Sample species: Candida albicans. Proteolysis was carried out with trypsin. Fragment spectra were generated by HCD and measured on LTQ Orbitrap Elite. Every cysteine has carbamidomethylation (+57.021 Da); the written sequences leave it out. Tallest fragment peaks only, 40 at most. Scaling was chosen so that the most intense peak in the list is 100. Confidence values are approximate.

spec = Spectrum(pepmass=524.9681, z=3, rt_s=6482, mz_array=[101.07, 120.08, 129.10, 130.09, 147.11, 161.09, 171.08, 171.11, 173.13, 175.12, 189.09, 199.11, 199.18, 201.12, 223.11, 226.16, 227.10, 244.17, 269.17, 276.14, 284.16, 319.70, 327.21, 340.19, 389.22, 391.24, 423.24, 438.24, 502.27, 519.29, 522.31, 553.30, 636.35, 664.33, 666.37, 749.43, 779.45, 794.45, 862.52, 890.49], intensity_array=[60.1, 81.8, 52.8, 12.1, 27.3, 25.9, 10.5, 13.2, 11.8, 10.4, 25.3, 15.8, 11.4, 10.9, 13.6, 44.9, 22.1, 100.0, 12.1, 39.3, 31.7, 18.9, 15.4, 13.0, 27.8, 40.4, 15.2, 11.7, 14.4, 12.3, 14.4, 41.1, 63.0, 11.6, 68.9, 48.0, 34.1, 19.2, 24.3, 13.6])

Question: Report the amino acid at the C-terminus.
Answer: It is lysine (K).

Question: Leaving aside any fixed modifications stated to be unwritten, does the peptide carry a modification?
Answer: Modifications to report: none.

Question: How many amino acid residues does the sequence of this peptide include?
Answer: It contains 13 residues.

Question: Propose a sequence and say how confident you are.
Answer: TPKPELQLFQFPK
How sure: 0.99

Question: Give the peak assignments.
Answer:
- Imm-Q, 101.07
- Imm-F, 120.08
- y1-H2O, 129.10
- y1-NH3, 130.09
- y1, 147.11
- a2, 171.11
- b2, 199.11
- y2-H2O, 226.16
- internal PE, 227.10
- y2, 244.17
- internal FQ, 276.14
- b3, 327.21
- internal PEL, 340.19
- internal QLF, 389.22
- y3, 391.24
- y4-NH3, 502.27
- y4, 519.29
- b5, 553.30
- y6, 779.45
- b7, 794.45

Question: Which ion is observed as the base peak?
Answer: The ion observed at m/z 244.17 is y2. It represents the last 2 residues (PK), charge 1+.

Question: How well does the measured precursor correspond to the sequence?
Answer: Expected m/z 524.9643; deviation +7.2 ppm.

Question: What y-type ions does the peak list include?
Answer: y1, y2, y3, y4 and y6.